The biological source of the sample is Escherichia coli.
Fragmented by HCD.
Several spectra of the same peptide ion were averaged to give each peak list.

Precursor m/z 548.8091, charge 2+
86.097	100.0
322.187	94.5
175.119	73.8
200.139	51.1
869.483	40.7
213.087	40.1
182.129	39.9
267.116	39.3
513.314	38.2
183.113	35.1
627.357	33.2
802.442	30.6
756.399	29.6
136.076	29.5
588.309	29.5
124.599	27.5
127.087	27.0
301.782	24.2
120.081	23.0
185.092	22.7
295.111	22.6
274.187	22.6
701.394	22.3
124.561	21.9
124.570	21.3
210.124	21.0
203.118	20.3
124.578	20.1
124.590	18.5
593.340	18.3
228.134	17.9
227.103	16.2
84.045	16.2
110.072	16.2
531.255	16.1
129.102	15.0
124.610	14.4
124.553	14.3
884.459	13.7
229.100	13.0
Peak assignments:
84.045	E-H2O immonium
86.097	L/I immonium
175.119	y1
200.139	a2
210.124	b2-H2O
228.134	b2
513.314	y4
627.357	y5
756.399	y6
869.483	y7
Candidates, best first:
1. QVLENPLQR: 99%
Modified residues: none | Matched intensity: 35% | Source protein: Periplasmic protein TrbC (trbC, P18473) | Location: 59-67 | Taxon: Escherichia coli | Order not fixed by the main ion series: Q1-V2, P6-Q8